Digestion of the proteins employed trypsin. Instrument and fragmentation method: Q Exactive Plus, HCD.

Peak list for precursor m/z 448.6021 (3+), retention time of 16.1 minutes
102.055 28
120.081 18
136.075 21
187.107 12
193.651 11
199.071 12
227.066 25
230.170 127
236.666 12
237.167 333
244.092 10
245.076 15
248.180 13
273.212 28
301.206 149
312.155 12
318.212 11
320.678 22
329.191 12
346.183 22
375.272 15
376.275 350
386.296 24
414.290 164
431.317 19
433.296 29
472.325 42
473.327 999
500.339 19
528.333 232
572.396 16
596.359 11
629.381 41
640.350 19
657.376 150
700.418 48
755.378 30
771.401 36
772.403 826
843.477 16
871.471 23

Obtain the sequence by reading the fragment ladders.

The 3+ precursor at m/z 448.6021 corresponds to a neutral mass of 1342.784 Da.

Reading the y ions from the C-terminus, with water plus a proton (19.018) as the start:
y1 376.275: +357.257 = K(+229.16)
y2 473.327: +97.052 = P
y3 572.396: +99.069 = V
Final y -> MH+: 771.40 = an unassigned stretch

b series, reading in from the N-terminus, initial value a proton (1.007):
b1 301.206: +300.199 = A with the terminal +229.16
b2 414.290: +113.084 = L/I
b3 528.333: +114.043 = N
b4 657.376: +129.043 = E
b5 772.403: +115.027 = D
b6 871.471: +99.068 = V
Beyond the last b ion, up to the whole peptide (MH+, less water): 454.31 = a gap that fits K(+229.16) + P (order open)

We match the spectrum to [TMT6plex]-ALNEDVPK[TMT6plex], calculated mass 1342.786 Da. The mass differences alone cannot distinguish L from I.

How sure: 99%
Ions assigned:
* 102.055 = E immonium
* 227.066 = internal-ED-H2O
* 230.170 = tag ion
* 237.167 = y2(2+)
* 244.092 = internal-NE
* 245.076 = internal-ED
* 273.212 = a1
* 301.206 = b1
* 312.155 = internal-DVP
* 376.275 = y1
* 386.296 = a2
* 414.290 = b2
* 473.327 = y2
* 500.339 = a3
* 528.333 = b3
* 572.396 = y3
* 629.381 = a4
* 640.350 = b4-NH3
* 657.376 = b4
* 755.378 = b5-NH3
* 772.403 = b5
* 843.477 = a6
* 871.471 = b6